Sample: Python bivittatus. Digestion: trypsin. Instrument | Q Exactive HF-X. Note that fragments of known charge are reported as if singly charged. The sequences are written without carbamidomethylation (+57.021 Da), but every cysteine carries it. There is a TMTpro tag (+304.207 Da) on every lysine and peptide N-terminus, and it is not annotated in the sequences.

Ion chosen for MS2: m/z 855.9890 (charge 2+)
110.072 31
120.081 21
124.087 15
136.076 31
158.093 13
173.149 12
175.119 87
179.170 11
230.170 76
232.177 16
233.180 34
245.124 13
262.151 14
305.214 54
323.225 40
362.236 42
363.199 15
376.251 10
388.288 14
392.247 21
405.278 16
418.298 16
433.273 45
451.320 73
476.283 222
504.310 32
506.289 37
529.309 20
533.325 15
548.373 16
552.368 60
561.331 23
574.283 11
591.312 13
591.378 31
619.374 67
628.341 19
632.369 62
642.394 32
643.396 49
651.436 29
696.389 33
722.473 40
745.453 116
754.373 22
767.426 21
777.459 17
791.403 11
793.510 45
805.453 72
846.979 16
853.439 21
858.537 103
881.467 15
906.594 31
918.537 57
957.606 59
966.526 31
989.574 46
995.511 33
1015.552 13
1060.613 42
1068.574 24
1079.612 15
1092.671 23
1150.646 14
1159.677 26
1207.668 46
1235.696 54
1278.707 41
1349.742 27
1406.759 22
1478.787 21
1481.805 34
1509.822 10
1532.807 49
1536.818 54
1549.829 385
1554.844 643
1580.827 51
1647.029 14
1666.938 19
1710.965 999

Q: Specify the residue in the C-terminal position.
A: R (arginine).

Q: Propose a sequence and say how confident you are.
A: GAAGALLVYDITSR
Assignment confidence: 0.99
Alternatives: nothing close

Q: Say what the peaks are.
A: 136.076 (Y immonium), 158.093 (y1-NH3), 175.119 (y1), 245.124 (y2-NH3), 262.151 (y2), 305.214 (whole tag), 362.236 (b1), 363.199 (y3), 405.278 (a2), 433.273 (b2), 476.283 (y4), 504.310 (b3), 561.331 (b4), 574.283 (y5-NH3), 591.312 (y5), 632.369 (b5), 745.453 (b6), 754.373 (y6), 846.979 (p-H2O^2), 853.439 (y7), 858.537 (b7), 957.606 (b8), 966.526 (y8), 1079.612 (y9), 1150.646 (y10), 1207.668 (y11), 1235.696 (b10), 1278.707 (y12), 1349.742 (y13), 1710.965 (p)

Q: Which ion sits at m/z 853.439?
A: That's y7 at m/z 853.439, in other words the last 7 residues (VYDITSR), charge 1+.